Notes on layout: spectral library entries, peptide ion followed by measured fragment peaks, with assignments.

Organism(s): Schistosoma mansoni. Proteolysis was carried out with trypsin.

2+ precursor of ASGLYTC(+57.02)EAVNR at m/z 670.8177
- [129.10, 34]
- [131.08, 35] a2+
- [136.08, 217] imm(Y)
- [141.07, 55] b2-H2O+
- [143.12, 81]
- [153.07, 33]
- [159.08, 48] b2+
- [175.12, 88] y1+
- [198.09, 278] b3-H2O+
- [216.10, 107] b3+
- [227.14, 18]
- [237.12, 21]
- [249.16, 20]
- [258.15, 50] int SGL
- [262.09, 19] int TC(+57.02)
- [283.18, 41]
- [289.16, 66] y2+
- [301.19, 220] a4+
- [329.18, 70] b4+
- [361.12, 35] int C(+57.02)EA
- [388.23, 48] y3+
- [397.35, 24]
- [400.06, 15]
- [400.09, 25]
- [459.27, 174] y4+
- [462.17, 19] int TC(+57.02)EA
- [464.25, 50]
- [588.31, 124] y5+
- [726.33, 21]
- [731.32, 18] y6-NH3+
- [748.34, 434] y6+
- [805.36, 23]
- [831.38, 20] y7-H2O+
- [832.36, 18] y7-NH3+
- [849.39, 969] y7+
- [994.44, 100] y8-H2O+
- [1012.45, 999] y8+
- [1082.33, 17]
- [1125.53, 28] y9+
- [1182.55, 79] y10+
Reliability: almost certain

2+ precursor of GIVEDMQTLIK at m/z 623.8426
- [86.09, 408] imm(L/I)
- [101.07, 150] imm(Q)
- [102.06, 143] imm(E)
- [104.05, 569] imm(M)
- [110.07, 187]
- [120.08, 344]
- [129.10, 457] y1-H2O+
- [133.04, 61]
- [136.08, 165]
- [143.12, 688] a2+
- [147.11, 199] y1+
- [155.08, 73]
- [171.11, 327] b2+
- [173.09, 69]
- [173.13, 60]
- [175.12, 373]
- [197.13, 83]
- [201.09, 82]
- [201.12, 174]
- [259.16, 75]
- [270.11, 89]
- [317.18, 81]
- [341.19, 61]
- [369.14, 94]
- [392.47, 224]
- [474.33, 78] y4+
- [488.28, 150]
- [503.28, 61]
- [575.33, 367]
- [601.37, 95]
- [633.32, 66]
- [690.36, 66]
- [703.35, 97]
- [747.38, 666]
- [811.15, 59]
- [826.41, 61]
- [844.43, 999]
- [848.45, 378] y7+
- [977.49, 295] y8+
- [1233.18, 68]
Reliability: almost certain

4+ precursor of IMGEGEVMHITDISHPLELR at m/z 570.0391
- [159.08, 81] int GE-CO
- [169.13, 593]
- [175.12, 87] y1+
- [187.07, 125] int GE
- [197.13, 64] int IT-H2O
- [199.18, 98]
- [201.12, 59] int IS
- [211.14, 48] int PL
- [215.14, 76] int IT
- [217.14, 354] a2+
- [223.16, 91] int HI-CO
- [227.18, 146]
- [231.10, 79]
- [243.13, 61] int LE
- [244.09, 50] int GEG
- [251.15, 75] int HI
- [265.12, 95]
- [269.11, 130] int MH
- [288.20, 220] y2+
- [317.18, 47]
- [326.17, 76]
- [344.18, 141]
- [439.26, 80]
- [457.27, 56]
- [530.33, 77] y4+
- [610.36, 55] y5-NH3+
- [627.38, 999] y5+
- [740.31, 49]
- [764.44, 117] y6+
- [851.47, 187] y7+
- [964.56, 128] y8+
- [1023.51, 45]
- [1069.46, 42]
- [1079.58, 64] y9+
- [1180.63, 349] y10+
- [1251.57, 50]
- [1269.57, 55]
- [1293.71, 211] y11+
- [1591.11, 44]
- [1591.35, 96]
Reliability: almost certain

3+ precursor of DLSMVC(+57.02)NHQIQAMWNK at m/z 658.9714
- [141.10, 59]
- [143.08, 85]
- [147.11, 54] y1+
- [156.10, 48]
- [159.09, 170] imm(W)
- [183.11, 75]
- [191.09, 72] int SM-CO
- [201.12, 999] a2+
- [219.08, 66] int SM
- [219.15, 251]
- [226.12, 54]
- [229.12, 163] b2+
- [244.13, 49] y2-NH3+
- [247.14, 137]
- [261.16, 152] y2+
- [284.10, 36]
- [298.14, 118] b3-H2O+
- [316.15, 77] b3+
- [351.20, 45]
- [447.24, 135] y3+
- [578.27, 60] y4+
- [639.27, 34]
- [649.31, 64] y5+
- [729.28, 51]
- [760.35, 48] y6-NH3+
- [777.37, 44] y6+
- [857.34, 104]
- [870.42, 92]
- [890.46, 78] y7+
- [970.44, 77]
- [971.47, 172]
- [983.42, 40]
- [1001.49, 32] y8-NH3+
- [1018.51, 57] y8+
- [1070.54, 170]
- [1082.48, 69]
- [1098.48, 35]
- [1155.57, 59] y9+
- [1169.51, 52]
- [1300.56, 99]
Reliability: almost certain

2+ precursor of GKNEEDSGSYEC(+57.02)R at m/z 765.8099
- [129.10, 999]
- [141.10, 28]
- [147.11, 32]
- [168.11, 30] b2-H2O+
- [169.10, 63] b2-NH3+
- [175.12, 54] y1+
- [186.12, 346] b2+
- [198.60, 249]
- [200.24, 30]
- [216.10, 53] int NE-CO
- [226.08, 32] int NE-H2O
- [244.09, 130] int NE
- [254.11, 33]
- [282.16, 35] b3-H2O+
- [283.14, 103] b3-NH3+
- [300.17, 98] b3+
- [303.50, 31]
- [335.15, 262] y2+
- [356.11, 33]
- [400.62, 197]
- [400.65, 39]
- [412.18, 39] b4-NH3+
- [523.68, 37]
- [558.25, 42] b5+
- [627.25, 50] y4+
- [731.30, 42]
- [771.31, 379] y6+
- [819.67, 55]
- [858.34, 852] y7+
- [937.35, 51]
- [973.37, 852] y8+
- [1037.01, 54]
- [1085.40, 92]
- [1102.41, 887] y9+
- [1231.45, 586] y10+
- [1235.76, 54]
- [1327.48, 60] y11-H2O+
- [1328.47, 144] y11-NH3+
- [1344.73, 62]
- [1345.50, 922] y11+
Reliability: almost certain